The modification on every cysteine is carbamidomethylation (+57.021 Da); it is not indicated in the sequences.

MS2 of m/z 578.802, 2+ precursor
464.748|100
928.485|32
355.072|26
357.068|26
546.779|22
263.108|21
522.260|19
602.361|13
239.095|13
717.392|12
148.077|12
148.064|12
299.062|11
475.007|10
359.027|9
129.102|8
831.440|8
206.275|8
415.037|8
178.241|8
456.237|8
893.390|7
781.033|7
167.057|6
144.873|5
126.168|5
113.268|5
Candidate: IDPNDGELRK
Est. probability: 99%
Not ruled out: none found
Modifications: none | Formula: C48H81N15O18 | Theoretical neutral mass: 1155.5884 Da | Intensity explained: 48% | Cleavages seen: 5 of 9 | From protein: ABC transporter domain-containing protein (abcf-1, Q19554) | Residues: 454-463 | Organism: Caenorhabditis elegans | Residues whose order the peaks leave open: G6-K10
Peak identities: 464.748 = y8(2+), 928.485 = y8, 522.260 = y9(2+), 602.361 = y5, 717.392 = y6, 129.102 = y1-H2O, 831.440 = y7, 456.237 = y8-NH3(2+)

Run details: Organism(s): Caenorhabditis elegans. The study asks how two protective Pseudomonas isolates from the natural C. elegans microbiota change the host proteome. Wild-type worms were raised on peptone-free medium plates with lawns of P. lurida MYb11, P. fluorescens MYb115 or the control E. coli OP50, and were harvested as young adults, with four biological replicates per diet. The sample: material: whole body; genotype: wild type; treatment: Escherichia coli OP50 (control); time: 12 h post L4 (young adult); medium: peptone-free medium plates. The protease used was trypsin. Measured on Orbitrap Fusion Lumos (HCD).